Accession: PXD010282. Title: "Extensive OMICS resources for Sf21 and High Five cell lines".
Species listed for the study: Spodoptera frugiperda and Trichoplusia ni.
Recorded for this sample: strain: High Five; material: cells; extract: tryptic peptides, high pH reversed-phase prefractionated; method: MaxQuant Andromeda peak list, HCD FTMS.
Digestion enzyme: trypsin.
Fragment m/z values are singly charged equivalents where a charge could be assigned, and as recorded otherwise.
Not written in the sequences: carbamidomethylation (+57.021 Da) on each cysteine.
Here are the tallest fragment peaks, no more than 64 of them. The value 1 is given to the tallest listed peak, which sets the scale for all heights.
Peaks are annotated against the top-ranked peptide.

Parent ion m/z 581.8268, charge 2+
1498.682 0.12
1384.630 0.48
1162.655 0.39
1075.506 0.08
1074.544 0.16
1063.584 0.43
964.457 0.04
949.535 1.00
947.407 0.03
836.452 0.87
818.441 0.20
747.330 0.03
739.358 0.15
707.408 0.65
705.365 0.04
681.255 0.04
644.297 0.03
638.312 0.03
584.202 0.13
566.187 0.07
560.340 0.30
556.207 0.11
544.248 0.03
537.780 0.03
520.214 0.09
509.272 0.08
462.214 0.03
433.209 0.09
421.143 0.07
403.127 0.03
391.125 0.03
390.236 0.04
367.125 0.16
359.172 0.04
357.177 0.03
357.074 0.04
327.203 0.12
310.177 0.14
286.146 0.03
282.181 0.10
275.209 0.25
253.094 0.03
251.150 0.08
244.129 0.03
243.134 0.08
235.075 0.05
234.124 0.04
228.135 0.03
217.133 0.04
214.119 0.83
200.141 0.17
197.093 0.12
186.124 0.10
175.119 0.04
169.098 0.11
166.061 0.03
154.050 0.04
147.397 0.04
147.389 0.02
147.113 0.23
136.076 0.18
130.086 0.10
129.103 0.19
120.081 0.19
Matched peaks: y1 +K at 147.113 | y2 +K at 275.209 | y3 +D at 390.236 | y5 +GL at 560.340 | y6 +F at 707.408 | y7 +E at 836.452 | y8 +I at 949.535 | y9 +N at 1063.584 | b2 +VN at 214.119 | b3 +I at 327.203 | y1-H2O at 129.103 | y1-NH3 at 130.086 | y7-H2O at 818.441 | b2-NH3 at 197.093 | b3-NH3 at 310.177 | a2 at 186.124 | p at 1162.655 | int NI-CO at 200.141 | int NI at 228.135 | int IE at 243.134 | int DK at 244.129 | int NIE at 357.177 | int FGLD at 433.209 | immonium F at 120.081
Best candidate: VNIEFGLDKK, firm, 99%
Chemical formula: C53H87N13O16; Precursor error: -0.3 ppm; Matched intensity: 69%; Taxon: Trichoplusia ni; Precursor neutral mass: 1161.639 Da; Residues whose order the peaks leave open: G6-L7